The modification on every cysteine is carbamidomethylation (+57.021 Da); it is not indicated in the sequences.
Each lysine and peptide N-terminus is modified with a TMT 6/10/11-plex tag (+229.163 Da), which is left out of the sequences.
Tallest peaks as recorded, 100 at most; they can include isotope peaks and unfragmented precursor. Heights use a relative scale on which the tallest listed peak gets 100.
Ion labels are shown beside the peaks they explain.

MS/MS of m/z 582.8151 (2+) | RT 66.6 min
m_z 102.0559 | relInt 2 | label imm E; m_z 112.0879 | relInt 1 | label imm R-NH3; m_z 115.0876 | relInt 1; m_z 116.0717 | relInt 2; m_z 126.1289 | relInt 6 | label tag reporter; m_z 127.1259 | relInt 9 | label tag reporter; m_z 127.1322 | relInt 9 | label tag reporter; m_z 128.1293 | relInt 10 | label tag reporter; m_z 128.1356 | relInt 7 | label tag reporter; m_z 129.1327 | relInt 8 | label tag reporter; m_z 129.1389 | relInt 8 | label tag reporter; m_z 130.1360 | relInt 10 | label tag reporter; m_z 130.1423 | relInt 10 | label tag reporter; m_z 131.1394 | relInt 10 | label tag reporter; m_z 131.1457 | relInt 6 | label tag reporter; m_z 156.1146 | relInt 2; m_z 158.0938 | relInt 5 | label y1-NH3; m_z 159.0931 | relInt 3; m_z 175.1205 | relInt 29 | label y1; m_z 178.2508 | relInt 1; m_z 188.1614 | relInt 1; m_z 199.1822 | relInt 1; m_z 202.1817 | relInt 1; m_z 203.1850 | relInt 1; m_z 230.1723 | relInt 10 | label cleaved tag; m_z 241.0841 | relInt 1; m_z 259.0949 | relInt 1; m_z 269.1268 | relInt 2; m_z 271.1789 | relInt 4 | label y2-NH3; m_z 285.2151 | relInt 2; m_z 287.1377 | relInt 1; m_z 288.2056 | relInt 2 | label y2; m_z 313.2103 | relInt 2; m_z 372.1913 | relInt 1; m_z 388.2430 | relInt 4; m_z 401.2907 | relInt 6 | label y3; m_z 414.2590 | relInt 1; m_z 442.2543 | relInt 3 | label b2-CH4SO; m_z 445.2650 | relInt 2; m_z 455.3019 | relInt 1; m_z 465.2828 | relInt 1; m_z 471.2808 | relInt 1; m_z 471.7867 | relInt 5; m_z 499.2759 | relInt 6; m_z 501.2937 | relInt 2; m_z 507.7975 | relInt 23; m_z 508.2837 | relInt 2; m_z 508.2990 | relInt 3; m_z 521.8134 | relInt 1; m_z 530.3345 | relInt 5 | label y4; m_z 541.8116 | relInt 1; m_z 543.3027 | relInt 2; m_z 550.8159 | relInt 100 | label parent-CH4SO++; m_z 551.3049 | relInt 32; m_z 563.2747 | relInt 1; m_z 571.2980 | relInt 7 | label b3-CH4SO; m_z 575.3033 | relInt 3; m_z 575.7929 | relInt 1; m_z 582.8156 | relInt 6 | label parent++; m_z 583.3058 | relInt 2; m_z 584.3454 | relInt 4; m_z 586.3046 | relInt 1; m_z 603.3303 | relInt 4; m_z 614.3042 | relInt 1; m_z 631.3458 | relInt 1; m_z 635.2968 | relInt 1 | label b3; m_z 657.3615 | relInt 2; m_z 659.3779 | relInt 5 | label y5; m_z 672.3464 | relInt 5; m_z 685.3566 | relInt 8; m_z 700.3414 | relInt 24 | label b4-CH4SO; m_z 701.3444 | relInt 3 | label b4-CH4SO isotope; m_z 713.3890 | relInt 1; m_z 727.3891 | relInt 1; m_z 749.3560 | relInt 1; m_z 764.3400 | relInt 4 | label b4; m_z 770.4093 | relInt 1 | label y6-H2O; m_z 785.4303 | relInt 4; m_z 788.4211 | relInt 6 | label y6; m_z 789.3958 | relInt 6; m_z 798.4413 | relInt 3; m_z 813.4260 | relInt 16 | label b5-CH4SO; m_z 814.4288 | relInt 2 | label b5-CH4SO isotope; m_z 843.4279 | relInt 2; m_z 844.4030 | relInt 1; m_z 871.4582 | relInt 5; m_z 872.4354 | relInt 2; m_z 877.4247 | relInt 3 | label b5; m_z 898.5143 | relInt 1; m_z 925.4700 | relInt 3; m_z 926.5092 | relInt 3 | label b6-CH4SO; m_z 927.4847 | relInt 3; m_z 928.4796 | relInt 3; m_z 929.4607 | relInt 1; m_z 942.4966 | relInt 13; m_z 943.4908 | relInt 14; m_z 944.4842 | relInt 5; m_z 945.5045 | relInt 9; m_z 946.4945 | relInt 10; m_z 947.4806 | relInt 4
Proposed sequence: M[Oxidation]EEELLR (prob. 99%)
Modifications: oxidation on M1
Calculated monoisotopic mass: 1163.6059 Da
Precursor error: +8.3 ppm
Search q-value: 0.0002
Species: Desulfitobacterium hafniense
Neutral mass: 1163.616 Da
Residues the ladder does not order: none
Likely co-fragmented peptide: M[Oxidation]GEWIER [z=2] - 563.2747 -> b3, 603.3303 -> y4, 749.3560 -> b4, 789.3958 -> y6

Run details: The sample material stems from Desulfitobacterium hafniense DCB-2. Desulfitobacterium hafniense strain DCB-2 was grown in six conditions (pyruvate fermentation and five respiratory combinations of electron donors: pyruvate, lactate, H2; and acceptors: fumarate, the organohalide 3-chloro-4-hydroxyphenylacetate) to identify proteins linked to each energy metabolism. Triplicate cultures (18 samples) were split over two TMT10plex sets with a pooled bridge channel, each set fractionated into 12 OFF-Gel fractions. Conditions of this sample: strain: DCB-2; material: cells; extract: OFF-Gel peptide fraction; fraction: 01. The peptides come from proteins digested with trypsin. Spectra were recorded on Orbitrap Fusion Lumos using HCD fragmentation.